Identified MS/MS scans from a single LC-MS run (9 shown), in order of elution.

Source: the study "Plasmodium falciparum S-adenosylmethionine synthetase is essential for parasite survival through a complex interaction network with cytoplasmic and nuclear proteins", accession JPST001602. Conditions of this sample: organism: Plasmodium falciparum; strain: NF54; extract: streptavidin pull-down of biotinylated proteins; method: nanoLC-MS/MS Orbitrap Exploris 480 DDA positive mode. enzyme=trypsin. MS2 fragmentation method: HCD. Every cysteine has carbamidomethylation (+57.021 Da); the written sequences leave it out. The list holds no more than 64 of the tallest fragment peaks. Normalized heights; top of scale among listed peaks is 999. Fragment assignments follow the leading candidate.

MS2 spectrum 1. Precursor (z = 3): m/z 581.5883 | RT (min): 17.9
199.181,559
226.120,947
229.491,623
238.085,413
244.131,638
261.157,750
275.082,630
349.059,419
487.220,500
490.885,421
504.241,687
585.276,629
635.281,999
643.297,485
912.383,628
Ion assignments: 635.281 -> y5; 261.157 -> y2; 504.241 -> y4; 244.131 -> y2-17; 275.082 -> b2; 585.276 -> y9^2; 912.383 -> y7; 487.220 -> y4-17
Shortlist:
1. NCALDKENYMENNK: 90%
Bond coverage: 6 of 13; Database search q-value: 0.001

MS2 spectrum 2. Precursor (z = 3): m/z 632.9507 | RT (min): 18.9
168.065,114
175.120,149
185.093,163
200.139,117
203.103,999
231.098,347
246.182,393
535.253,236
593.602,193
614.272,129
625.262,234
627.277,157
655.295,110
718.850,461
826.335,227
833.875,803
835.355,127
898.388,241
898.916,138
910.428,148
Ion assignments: 203.103 -> a2; 833.875 -> y13^2; 718.850 -> y11^2; 246.182 -> y2; 231.098 -> b2; 898.388 -> y14^2; 535.253 -> y4; 625.262 -> b10^2; 826.335 -> b13^2; 627.277 -> p-17^3
Shortlist:
1. TEDDKREDMEICEVK: 90%
Bond coverage: 6 of 14; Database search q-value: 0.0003

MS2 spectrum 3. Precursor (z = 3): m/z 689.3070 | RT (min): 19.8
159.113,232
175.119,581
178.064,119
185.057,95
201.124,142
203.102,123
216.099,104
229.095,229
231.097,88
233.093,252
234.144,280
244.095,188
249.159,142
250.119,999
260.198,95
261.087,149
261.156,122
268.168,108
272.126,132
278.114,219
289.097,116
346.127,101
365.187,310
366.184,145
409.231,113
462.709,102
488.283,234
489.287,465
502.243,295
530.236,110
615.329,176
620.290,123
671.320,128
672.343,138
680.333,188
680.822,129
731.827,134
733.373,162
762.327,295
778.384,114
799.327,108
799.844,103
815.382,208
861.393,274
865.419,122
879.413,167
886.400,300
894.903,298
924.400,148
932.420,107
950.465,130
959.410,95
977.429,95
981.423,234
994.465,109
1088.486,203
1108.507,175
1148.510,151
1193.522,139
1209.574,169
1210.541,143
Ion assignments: 250.119 -> a2; 365.187 -> y3; 894.903 -> y15^2; 502.243 -> y4; 234.144 -> y2; 278.114 -> b2; 615.329 -> y5; 1108.507 -> y9; 261.087 -> b2-17; 865.419 -> y7; 778.384 -> y6; 994.465 -> y8; 977.429 -> y8-17
Shortlist:
1. NYNNVDHTNESYLHMSK: 99%
Bond coverage: 9 of 16; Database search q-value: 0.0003

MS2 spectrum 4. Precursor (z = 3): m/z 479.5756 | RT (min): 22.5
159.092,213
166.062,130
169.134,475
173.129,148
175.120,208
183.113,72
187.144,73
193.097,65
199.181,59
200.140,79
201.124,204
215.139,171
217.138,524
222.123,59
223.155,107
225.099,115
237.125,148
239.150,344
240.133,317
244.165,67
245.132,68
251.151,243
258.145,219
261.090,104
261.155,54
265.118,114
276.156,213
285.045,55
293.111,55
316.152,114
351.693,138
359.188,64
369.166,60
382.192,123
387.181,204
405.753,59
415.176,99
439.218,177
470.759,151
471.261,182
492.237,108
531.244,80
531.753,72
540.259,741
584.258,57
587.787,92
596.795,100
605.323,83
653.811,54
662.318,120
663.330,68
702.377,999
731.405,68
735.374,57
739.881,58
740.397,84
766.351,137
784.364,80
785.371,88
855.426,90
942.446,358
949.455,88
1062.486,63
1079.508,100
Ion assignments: 540.259 -> y4; 217.138 -> a2; 942.446 -> y8; 258.145 -> y2-18; 276.156 -> y2; 439.218 -> y3; 766.351 -> b7-18; 382.192 -> int(MLH); 662.318 -> y11^2; 316.152 -> int(DSI); 1079.508 -> y9; 596.795 -> y10^2; 587.787 -> y10-18^2; 855.426 -> y7; 740.397 -> y6; 784.364 -> b7; 531.244 -> y9-18^2; 245.132 -> b2; 1062.486 -> y9-17; 653.811 -> y11-17^2
Shortlist:
1. IMLHSDSITYEK: 99%
Bond coverage: 10 of 11; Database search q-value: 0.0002

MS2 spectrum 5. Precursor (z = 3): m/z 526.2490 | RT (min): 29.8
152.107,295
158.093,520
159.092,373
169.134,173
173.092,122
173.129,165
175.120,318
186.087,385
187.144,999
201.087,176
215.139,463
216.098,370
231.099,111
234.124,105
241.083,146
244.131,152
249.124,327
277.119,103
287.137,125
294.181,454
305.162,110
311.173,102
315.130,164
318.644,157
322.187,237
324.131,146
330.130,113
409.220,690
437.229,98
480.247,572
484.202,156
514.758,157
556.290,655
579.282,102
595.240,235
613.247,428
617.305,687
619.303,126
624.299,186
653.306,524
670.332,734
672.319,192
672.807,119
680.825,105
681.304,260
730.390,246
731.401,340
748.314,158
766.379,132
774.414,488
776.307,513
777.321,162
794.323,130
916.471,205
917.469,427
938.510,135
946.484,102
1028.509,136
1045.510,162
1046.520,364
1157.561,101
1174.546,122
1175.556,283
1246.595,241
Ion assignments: 670.332 -> y5; 409.220 -> y3; 556.290 -> y4; 653.306 -> y5-17; 158.093 -> y1-17; 776.307 -> b6-18; 613.247 -> b5-18; 175.120 -> y1; 322.187 -> y2; 484.202 -> b4-18; 241.083 -> b2-18; 794.323 -> b6; 231.099 -> a2; 305.162 -> y2-17; 946.484 -> y7
Shortlist:
1. EEDKEYLNFSFR: 99%
Bond coverage: 7 of 11; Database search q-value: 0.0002
Another precursor seems to contribute: LTNAEEWIHGEFK, 3+, precursor 525.26. Ions: 215.139 -> b2; 294.181 -> y2; 480.247 -> y4; 617.305 -> y5; 730.390 -> y6; 916.471 -> y7; 1045.510 -> y8

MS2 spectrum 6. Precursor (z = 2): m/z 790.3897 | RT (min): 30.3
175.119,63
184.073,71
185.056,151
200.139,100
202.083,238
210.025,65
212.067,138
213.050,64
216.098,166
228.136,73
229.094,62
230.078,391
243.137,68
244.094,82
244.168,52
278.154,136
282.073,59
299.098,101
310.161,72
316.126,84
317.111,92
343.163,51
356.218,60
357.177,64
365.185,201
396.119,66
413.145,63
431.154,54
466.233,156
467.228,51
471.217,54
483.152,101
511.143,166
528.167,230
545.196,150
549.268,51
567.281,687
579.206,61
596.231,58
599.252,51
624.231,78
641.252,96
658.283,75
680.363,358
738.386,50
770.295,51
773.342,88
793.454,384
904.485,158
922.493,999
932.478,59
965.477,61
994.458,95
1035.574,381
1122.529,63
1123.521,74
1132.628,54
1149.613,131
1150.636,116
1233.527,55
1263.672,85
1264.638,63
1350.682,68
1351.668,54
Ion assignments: 922.493 -> y8; 567.281 -> y5; 230.078 -> b2; 793.454 -> y7; 1035.574 -> y9; 680.363 -> y6; 202.083 -> a2; 528.167 -> b5-17; 365.185 -> y3; 904.485 -> y8-18; 466.233 -> y4; 545.196 -> b5; 212.067 -> b2-18; 278.154 -> y2; 1149.613 -> y10; 299.098 -> b3-18; 200.139 -> int(NI-28); 641.252 -> b6-17; 317.111 -> b3; 1263.672 -> y11; 316.126 -> int(NSN); 658.283 -> b6; 228.136 -> int(NI); 1350.682 -> y12; 213.050 -> b2-17; 357.177 -> int(NIE); 413.145 -> b4-18; 229.094 -> int(NN); 356.218 -> int(IEL); 471.217 -> int(NNIE); 431.154 -> b4; 549.268 -> y5-18; 770.295 -> b7-17
Shortlist:
1. DNSNNIELITTSMK: 99%
Bond coverage: 11 of 13; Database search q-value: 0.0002

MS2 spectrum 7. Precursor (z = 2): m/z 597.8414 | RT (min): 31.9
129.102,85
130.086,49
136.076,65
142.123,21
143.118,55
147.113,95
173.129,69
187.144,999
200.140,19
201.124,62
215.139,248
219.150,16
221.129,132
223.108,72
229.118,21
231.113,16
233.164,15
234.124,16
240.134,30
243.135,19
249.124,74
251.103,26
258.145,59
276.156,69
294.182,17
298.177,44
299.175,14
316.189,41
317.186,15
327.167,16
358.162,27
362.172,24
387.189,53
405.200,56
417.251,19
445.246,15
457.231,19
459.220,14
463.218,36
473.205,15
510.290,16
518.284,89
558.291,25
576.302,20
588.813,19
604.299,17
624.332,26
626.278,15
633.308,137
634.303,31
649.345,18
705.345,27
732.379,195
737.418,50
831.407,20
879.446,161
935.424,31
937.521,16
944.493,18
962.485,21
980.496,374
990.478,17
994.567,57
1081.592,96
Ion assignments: 1081.592 -> y10; 147.113 -> y1; 129.102 -> y1-18; 173.129 -> a2; 136.076 -> imm. Y; 201.124 -> b2; 258.145 -> b3; 994.567 -> y9; 737.418 -> y6; 130.086 -> y1-17; 240.134 -> b3-18; 624.332 -> y5; 937.521 -> y8; 327.167 -> b4-18; 510.290 -> y4
Shortlist:
1. ISGSILNSYLK: 99%
Bond coverage: 7 of 10; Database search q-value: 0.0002
Another precursor seems to contribute: TLTFVDLEEK, 2+, precursor 597.82. Ions: 215.139 -> b2; 276.156 -> y2; 316.189 -> b3; 405.200 -> y3; 518.284 -> y4; 633.308 -> y5; 732.379 -> y6; 879.446 -> y7; 980.496 -> y8

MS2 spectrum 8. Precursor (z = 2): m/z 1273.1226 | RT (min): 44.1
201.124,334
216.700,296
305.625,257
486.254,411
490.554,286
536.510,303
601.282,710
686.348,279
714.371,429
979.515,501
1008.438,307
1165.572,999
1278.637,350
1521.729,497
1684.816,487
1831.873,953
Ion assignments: 1165.572 -> y10; 1831.873 -> y15; 601.282 -> b5; 979.515 -> y8; 1521.729 -> y13; 1684.816 -> y14; 714.371 -> b6; 486.254 -> int(IKDE); 1278.637 -> y11; 201.124 -> a2
Shortlist:
1. DIKDEIFYENIGEFINDEITK: 90%
Bond coverage: 7 of 20; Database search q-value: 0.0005

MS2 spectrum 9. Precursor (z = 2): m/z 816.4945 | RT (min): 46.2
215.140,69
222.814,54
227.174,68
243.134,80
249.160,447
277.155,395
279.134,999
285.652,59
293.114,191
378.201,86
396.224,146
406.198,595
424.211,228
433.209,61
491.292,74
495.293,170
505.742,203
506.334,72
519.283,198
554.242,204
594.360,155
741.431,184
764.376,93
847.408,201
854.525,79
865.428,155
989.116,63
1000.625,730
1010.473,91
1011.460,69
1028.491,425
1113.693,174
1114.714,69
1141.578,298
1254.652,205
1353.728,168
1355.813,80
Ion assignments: 1000.625 -> y9; 406.198 -> b3; 249.160 -> a2; 277.155 -> b2; 519.283 -> b4; 1113.693 -> y10; 495.293 -> int(PGLQV); 594.360 -> int(PGLQVV); 396.224 -> int(PGLQ); 378.201 -> a3; 1355.813 -> y12; 506.334 -> y4
Shortlist:
1. IYEILPGLQVVFIK: 90%
Bond coverage: 5 of 13; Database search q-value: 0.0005